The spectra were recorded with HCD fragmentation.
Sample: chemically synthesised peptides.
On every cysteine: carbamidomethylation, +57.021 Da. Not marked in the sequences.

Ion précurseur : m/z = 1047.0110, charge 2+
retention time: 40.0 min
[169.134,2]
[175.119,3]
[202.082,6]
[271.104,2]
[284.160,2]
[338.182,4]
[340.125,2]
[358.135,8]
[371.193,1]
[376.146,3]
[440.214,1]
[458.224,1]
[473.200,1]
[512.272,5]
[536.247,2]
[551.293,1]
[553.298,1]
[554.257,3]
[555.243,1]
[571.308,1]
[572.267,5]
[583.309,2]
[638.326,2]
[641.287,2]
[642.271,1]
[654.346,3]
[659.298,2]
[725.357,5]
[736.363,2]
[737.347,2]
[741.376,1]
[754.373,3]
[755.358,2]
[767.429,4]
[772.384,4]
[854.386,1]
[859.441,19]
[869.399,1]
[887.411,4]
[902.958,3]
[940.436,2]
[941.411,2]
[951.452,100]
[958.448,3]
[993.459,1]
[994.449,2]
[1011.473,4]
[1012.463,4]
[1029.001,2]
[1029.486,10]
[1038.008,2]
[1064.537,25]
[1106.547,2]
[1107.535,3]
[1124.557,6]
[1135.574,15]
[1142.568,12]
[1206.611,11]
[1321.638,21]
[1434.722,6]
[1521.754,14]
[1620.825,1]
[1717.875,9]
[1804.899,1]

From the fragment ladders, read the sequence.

With a charge of 2+, the precursor at m/z 1047.0110 amounts to 2092.007 Da as a neutral molecule.

y ions, from the C-terminus, starting at water plus a proton (19.018):
y1 175.119: +156.101 = R
y2 338.182: +163.063 = Y
y4 551.293: +213.111 = a gap that may be G + R, or N + V (this step gives no order)
y5 638.326: +87.033 = S
y6 725.357: +87.031 = S
y8 951.452: +226.095 = a gap that may be E + P (this step gives no order)
y9 1064.537: +113.085 = L/I
y10 1135.574: +71.037 = A
y11 1206.611: +71.037 = A
y12 1321.638: +115.027 = D
y13 1434.722: +113.084 = L/I
y14 1521.754: +87.032 = S
y15 1620.825: +99.071 = V
y16 1717.875: +97.050 = P
y17 1804.899: +87.024 = S
Last y ion to MH+: 288.12 = a gap that may be C(+57.02) + K (this step gives no order)

Stepping through the b ions from the N-terminus, beginning from a proton (1.007):
b2 202.082: +201.075 = a gap that may be N + S (this step gives no order)
b4 376.146: +174.064 = maybe S + S
b5 473.200: +97.054 = P
b6 572.267: +99.067 = V
b7 659.298: +87.031 = S
b8 772.384: +113.086 = L/I
b9 887.411: +115.027 = D
b10 958.448: +71.037 = A
b11 1029.486: +71.038 = A
b12 1142.568: +113.082 = L/I

Joining the ladders at b 202.082 and y 1804.899: 87.04 = S

Sequence with mass gaps: <gap 201.075>SSPVSLDAAL<gap 226.095>SS<gap 213.111>YR. Leu and Ile weigh the same, so both are written L.

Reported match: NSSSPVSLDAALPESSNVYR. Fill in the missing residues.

- NS: calculated 201.075, observed 201.075
- PE: calculated 226.095, observed 226.095
- NV: calculated 213.111, observed 213.111
The whole peptide comes to 2092.007 Da, against 2092.007 measured.

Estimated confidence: 99%
Ions assigned: y1 175.119, b2 202.082, b3-H2O 271.104, internal-SPV 284.160, y2 338.182, b4-H2O 358.135, internal-SSPV 371.193, b4 376.146, b5 473.200, internal-PVSLD 512.272, y4 551.293, b6-H2O 554.257, b6-NH3 555.243, b6 572.267, internal-PVSLDA 583.309, y5 638.326, b7-H2O 641.287, b7-NH3 642.271, b7 659.298, y6 725.357, b8-H2O 754.373, b8-NH3 755.358, b8 772.384, y16++ 859.441, b9-H2O 869.399, b9 887.411, y17++ 902.958, b10-H2O 940.436, y8 951.452, b10 958.448, b11-H2O 1011.473, b11-NH3 1012.463, b11 1029.486, precursor-H2O++ 1038.008, y9 1064.537, b12-H2O 1124.557, y10 1135.574, b12 1142.568, y11 1206.611, y12 1321.638, y13 1434.722, y14 1521.754, y15 1620.825, y16 1717.875, y17 1804.899